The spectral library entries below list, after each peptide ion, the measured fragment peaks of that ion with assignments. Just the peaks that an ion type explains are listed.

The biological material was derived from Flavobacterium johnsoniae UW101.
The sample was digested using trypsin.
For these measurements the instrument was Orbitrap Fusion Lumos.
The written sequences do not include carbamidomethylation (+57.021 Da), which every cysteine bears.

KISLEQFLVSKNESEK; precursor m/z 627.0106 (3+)
[821.401]=100 "y7"
[920.469]=86 "y8"
[819.424]=48 "y14²⁺"
[846.473]=42 "b7"
[1033.553]=41 "y9"
[1180.621]=30 "y10"
[699.404]=30 "b6"
[606.275]=26 "y5"
[959.557]=21 "b8"
[875.966]=19 "y15²⁺"
[734.369]=18 "y6"
[363.188]=13 "y3"
[173.128]=11 "internal-IS-CO"
[719.368]=11 "y12²⁺"
[201.123]=11 "internal-IS"
[682.379]=11 "b6-NH3"
[829.450]=10 "b7-NH3"
[621.337]=10 "precursor-NH3³⁺"
[571.346]=9 "b5"
[803.391]=9 "y7-H2O"
[1308.677]=9 "y11"
[411.204]=8 "y7²⁺"
[902.458]=8 "y8-H2O"
[460.739]=8 "y8²⁺"
[646.335]=7 "y11-NH3²⁺"
[458.225]=7 "internal-SLEQ"
[818.473]=7 "a7"
[242.186]=7 "b2"
[1058.623]=7 "b9"
[775.908]=7 "y13²⁺"
[258.109]=7 "internal-EQ"
[1291.651]=6 "y11-NH3"
[330.166]=6 "internal-SLE"
[810.914]=6 "y14-NH3²⁺"
[492.231]=6 "y4"
[588.266]=6 "y5-H2O"
[216.134]=5 "internal-SK"
[942.534]=5 "b8-NH3"
[224.176]=5 "b2-H2O"
[240.098]=5 "internal-EQ-H2O"
[1437.722]=5 "y12"
[645.839]=5 "y11-H2O²⁺"
[350.206]=5 "b6²⁺"
[258.145]=4 "y2-H2O"
[810.420]=4 "y14-H2O²⁺"
[276.156]=4 "y2"
[214.191]=4 "a2"
[867.460]=4 "y15-NH3²⁺"
[828.463]=4 "b7-H2O"
[931.562]=4 "a8"
[225.160]=4 "b2-NH3"
Confidence: 99%

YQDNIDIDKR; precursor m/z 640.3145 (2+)
[988.503]=100 "y8"
[136.075]=96 "immonium Y"
[303.213]=89 "y2"
[292.129]=38 "b2"
[646.351]=34 "y5"
[550.274]=25 "y9-NH3²⁺"
[275.102]=24 "b2-NH3"
[175.118]=21 "y1"
[971.478]=15 "y8-NH3"
[531.323]=13 "y4"
Confidence: 99%

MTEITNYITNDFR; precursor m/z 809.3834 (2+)
[1143.543]=100 "y9"
[322.188]=56 "y2"
[344.128]=50 "b3-H2O"
[1042.493]=41 "y8"
[765.392]=41 "y6"
[652.306]=37 "y5"
[215.085]=33 "b2-H2O"
[928.451]=33 "y7"
[362.139]=33 "b3"
[1256.635]=29 "y10"
[1385.668]=27 "y11"
[215.140]=17 "internal-IT"
[233.096]=14 "b2"
[231.098]=14 "internal-TE"
[1126.527]=11 "y9-NH3"
[136.076]=10 "immonium Y"
[175.119]=9 "y1"
[197.129]=8 "internal-IT-H2O"
[213.087]=7 "internal-TE-H2O"
Confidence: 99%

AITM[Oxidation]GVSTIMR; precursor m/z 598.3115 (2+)
[763.413]=100 "y7"
[607.323]=52 "y5"
[157.134]=37 "a2"
[947.495]=29 "y9-CH4SO"
[1011.495]=27 "y9"
[185.129]=18 "b2"
[706.392]=16 "y6"
[846.449]=15 "y8-CH4SO"
[910.448]=14 "y8"
[249.091]=11 "internal-TM[Oxidation]"
[175.119]=10 "y1"
[520.291]=10 "y4"
[474.254]=9 "y9-CH4SO²⁺"
[286.177]=8 "b3"
[506.252]=7 "y9²⁺"
[129.102]=6 "internal-GV-CO"
[268.166]=5 "b3-H2O"
[306.112]=5 "internal-TM[Oxidation]G"
[423.728]=5 "y8-CH4SO²⁺"
[306.160]=5 "y2"
[231.081]=4 "internal-TM[Oxidation]-H2O"
[455.728]=4 "y8²⁺"
[289.132]=4 "y2-NH3"
[419.243]=4 "y3"
[304.131]=4 "internal-M[Oxidation]GV"
[566.315]=3 "precursor-CH4SO²⁺"
[157.097]=3 "internal-GV"
[497.245]=3 "y9-H2O²⁺"
[405.180]=3 "internal-TM[Oxidation]GV"
[187.144]=3 "internal-IT-CO"
[205.065]=2 "internal-M[Oxidation]G"
[215.139]=2 "internal-IT"
[993.485]=2 "y9-H2O"
[415.200]=2 "b4-H2O"
Confidence: 99%

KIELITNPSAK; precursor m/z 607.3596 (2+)
[129.101]=100 "y1-H2O"
[972.532]=63 "y9"
[402.233]=31 "y4"
[1085.615]=25 "y10"
[843.490]=25 "y8"
[730.407]=22 "y7"
[617.323]=20 "y6"
[954.521]=10 "y9-H2O"
[147.112]=9 "y1"
[516.276]=9 "y5"
[242.185]=8 "b2"
[218.149]=7 "y2"
[200.138]=7 "y2-H2O"
[812.484]=6 "b7"
[130.085]=5 "y1-NH3"
[224.175]=5 "b2-H2O"
[598.849]=5 "precursor-NH3²⁺"
[214.191]=5 "a2"
[597.396]=5 "b5"
[243.133]=4 "internal-IE"
[353.217]=4 "b3-H2O"
[371.228]=4 "b3"
[484.309]=4 "b4"
[201.123]=4 "y2-NH3"
[955.512]=3 "y9-NH3"
[215.138]=3 "internal-IT"
[225.159]=3 "b2-NH3"
[456.316]=3 "a4"
[305.181]=3 "y3"
[354.200]=3 "b3-NH3"
[356.217]=2 "internal-IEL"
[329.180]=2 "internal-ITN"
[1067.607]=2 "b10"
[600.293]=2 "y6-NH3"
[1068.593]=2 "y10-NH3"
[1049.587]=2 "b10-H2O"
Confidence: 99%

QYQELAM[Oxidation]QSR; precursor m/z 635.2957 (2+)
[608.281]=100 "y5"
[850.406]=100 "y7"
[626.292]=96 "precursor-H2O²⁺"
[914.467]=93 "y8-CH4SO"
[978.464]=89 "y8"
[403.160]=86 "b3-NH3"
[264.134]=82 "a2"
[721.364]=78 "y6"
[544.283]=76 "y5-CH4SO"
[657.367]=66 "y6-CH4SO"
[786.408]=65 "y7-CH4SO"
[537.244]=47 "y4"
[274.118]=44 "b2-H2O"
[532.203]=43 "b4-NH3"
[292.129]=41 "b2"
[275.102]=38 "b2-NH3"
[258.108]=37 "internal-QE"
[390.209]=31 "y3"
[473.246]=27 "y4-CH4SO"
[136.075]=24 "immonium Y"
[402.176]=23 "b3-H2O"
[262.151]=22 "y2"
[175.118]=21 "y1"
[961.443]=20 "y8-NH3"
[531.217]=19 "b4-H2O"
[1077.530]=16 "y9-CH4SO"
[480.732]=15 "y8-H2O²⁺"
[832.394]=15 "y7-H2O"
[420.188]=13 "b3"
Confidence: 99%